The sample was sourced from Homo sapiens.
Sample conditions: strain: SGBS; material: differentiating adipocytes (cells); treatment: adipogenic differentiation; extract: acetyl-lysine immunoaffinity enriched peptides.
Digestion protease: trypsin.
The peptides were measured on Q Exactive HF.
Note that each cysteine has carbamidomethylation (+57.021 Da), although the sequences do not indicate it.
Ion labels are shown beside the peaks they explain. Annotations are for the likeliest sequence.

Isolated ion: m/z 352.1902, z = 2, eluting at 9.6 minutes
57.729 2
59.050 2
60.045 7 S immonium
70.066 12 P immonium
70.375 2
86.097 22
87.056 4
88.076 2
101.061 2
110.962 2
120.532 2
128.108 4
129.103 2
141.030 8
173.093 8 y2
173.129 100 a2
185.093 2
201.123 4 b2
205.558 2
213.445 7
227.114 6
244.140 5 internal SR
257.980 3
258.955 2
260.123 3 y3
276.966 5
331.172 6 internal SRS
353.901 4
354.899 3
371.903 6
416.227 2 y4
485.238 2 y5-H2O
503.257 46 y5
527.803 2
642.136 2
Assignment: VTSRSGP
Confidence: fairly confident
Mods: none
Explained intensity: 67%
Species: Homo sapiens
Cleavage: one end was not made by the enzyme
Order not shown by the fragments: V1-T2, G6-P7